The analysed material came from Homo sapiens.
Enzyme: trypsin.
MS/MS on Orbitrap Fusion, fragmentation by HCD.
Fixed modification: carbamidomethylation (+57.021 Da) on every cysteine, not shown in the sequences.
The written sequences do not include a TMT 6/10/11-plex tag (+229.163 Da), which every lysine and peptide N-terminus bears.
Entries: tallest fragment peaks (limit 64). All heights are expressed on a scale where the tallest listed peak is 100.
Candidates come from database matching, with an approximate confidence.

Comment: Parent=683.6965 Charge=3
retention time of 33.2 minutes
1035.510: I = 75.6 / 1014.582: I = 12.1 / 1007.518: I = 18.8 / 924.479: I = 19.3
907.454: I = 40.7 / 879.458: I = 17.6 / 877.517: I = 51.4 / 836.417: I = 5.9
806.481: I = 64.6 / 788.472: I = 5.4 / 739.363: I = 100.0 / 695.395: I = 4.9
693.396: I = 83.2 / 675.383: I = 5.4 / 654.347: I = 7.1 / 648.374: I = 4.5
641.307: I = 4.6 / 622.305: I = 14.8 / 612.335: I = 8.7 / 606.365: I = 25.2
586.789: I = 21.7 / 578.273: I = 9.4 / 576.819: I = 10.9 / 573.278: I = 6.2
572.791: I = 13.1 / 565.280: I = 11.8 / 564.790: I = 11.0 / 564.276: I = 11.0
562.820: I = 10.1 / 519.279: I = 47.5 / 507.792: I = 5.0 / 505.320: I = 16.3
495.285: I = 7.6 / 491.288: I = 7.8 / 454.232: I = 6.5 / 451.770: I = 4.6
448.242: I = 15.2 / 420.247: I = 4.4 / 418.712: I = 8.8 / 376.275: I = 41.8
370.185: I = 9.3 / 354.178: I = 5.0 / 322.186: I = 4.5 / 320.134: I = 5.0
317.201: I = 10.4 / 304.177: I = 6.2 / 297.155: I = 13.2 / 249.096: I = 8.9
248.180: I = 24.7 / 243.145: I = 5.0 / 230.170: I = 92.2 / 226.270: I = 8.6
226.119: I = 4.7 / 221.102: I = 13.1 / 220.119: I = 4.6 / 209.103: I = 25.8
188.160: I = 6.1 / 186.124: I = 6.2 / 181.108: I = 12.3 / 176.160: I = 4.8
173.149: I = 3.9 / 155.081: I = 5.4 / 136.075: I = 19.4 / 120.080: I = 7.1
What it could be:
1) SMAYGPAQHAISTEK (confidence 99%)
Modifications: only the fixed ones; Theoretical neutral mass: 2048.0767 Da; Cleavages seen: 13 of 14; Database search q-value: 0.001; Cleavage: one end was not made by the enzyme; Residues whose order the peaks leave open: Y4-G5
Annotation:
1035.510: I = 75.6 <b8> / 1014.582: I = 12.1 <y7> / 1007.518: I = 18.8 <a8> / 924.479: I = 19.3 <unknown>
907.454: I = 40.7 <b7> / 879.458: I = 17.6 <a7> / 877.517: I = 51.4 <y6> / 836.417: I = 5.9 <b6>
806.481: I = 64.6 <y5> / 788.472: I = 5.4 <y5-H2O> / 739.363: I = 100.0 <b5> / 695.395: I = 4.9 <unknown>
693.396: I = 83.2 <y4> / 675.383: I = 5.4 <y4-H2O> / 654.347: I = 7.1 <unknown> / 648.374: I = 4.5 <unknown>
641.307: I = 4.6 <unknown> / 622.305: I = 14.8 <b10 2+> / 612.335: I = 8.7 <unknown> / 606.365: I = 25.2 <y3>
586.789: I = 21.7 <b9 2+> / 578.273: I = 9.4 <b9-NH3 2+> / 576.819: I = 10.9 <unknown> / 573.278: I = 6.2 <unknown>
572.791: I = 13.1 <unknown> / 565.280: I = 11.8 <unknown> / 564.790: I = 11.0 <unknown> / 564.276: I = 11.0 <unknown>
562.820: I = 10.1 <y8-H2O 2+> / 519.279: I = 47.5 <b3> / 507.792: I = 5.0 <y7 2+> / 505.320: I = 16.3 <y2>
495.285: I = 7.6 <unknown> / 491.288: I = 7.8 <a3> / 454.232: I = 6.5 <unknown> / 451.770: I = 4.6 <unknown>
448.242: I = 15.2 <b2> / 420.247: I = 4.4 <a2> / 418.712: I = 8.8 <unknown> / 376.275: I = 41.8 <y1>
370.185: I = 9.3 <unknown> / 354.178: I = 5.0 <internal GPAQ> / 322.186: I = 4.5 <internal HAI> / 320.134: I = 5.0 <unknown>
317.201: I = 10.4 <b1> / 304.177: I = 6.2 <unknown> / 297.155: I = 13.2 <internal PAQ> / 249.096: I = 8.9 <unknown>
248.180: I = 24.7 <unknown> / 243.145: I = 5.0 <unknown> / 230.170: I = 92.2 <intact tag> / 226.270: I = 8.6 <unknown>
226.119: I = 4.7 <internal GPA> / 221.102: I = 13.1 <unknown> / 220.119: I = 4.6 <unknown> / 209.103: I = 25.8 <internal HA>
188.160: I = 6.1 <unknown> / 186.124: I = 6.2 <unknown> / 181.108: I = 12.3 <internal HA-CO> / 176.160: I = 4.8 <unknown>
173.149: I = 3.9 <unknown> / 155.081: I = 5.4 <internal GP> / 136.075: I = 19.4 <Imm-Y> / 120.080: I = 7.1 <unknown>